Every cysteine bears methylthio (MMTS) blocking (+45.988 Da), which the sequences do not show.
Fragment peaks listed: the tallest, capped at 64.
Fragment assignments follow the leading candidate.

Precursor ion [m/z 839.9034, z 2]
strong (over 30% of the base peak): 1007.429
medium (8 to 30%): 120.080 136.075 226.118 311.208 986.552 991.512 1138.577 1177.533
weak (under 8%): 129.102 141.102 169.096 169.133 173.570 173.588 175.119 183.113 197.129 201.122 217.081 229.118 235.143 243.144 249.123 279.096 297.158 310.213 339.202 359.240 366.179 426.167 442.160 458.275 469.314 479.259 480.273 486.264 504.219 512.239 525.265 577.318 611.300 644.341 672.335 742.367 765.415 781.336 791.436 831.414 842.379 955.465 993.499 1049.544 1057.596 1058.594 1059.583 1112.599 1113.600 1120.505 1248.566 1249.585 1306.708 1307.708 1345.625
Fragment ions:
480.27 → y4
765.42 → y7 +N[Deamidated]GL
991.51 → y9 +PE
1138.58 → y10 +F
279.10 → b2 +YD
442.16 → b3 +Y
129.10 → y1-H2O
120.08 → Imm-F
136.08 → Imm-Y
Top hit: YDYVFPEN[Deamidated]GLVAYK
P(correct): 0.70
Observed mass: 1677.792 Da

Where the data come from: The material is from Mus musculus. Conditions of this sample: material: lacrimal gland; strain: BALB/c; health: healthy control; time: 38 weeks of age; extract: urea lysate, S-Trap tryptic digest. Digested with trypsin. MS/MS on Orbitrap Fusion ETD, fragmentation by HCD.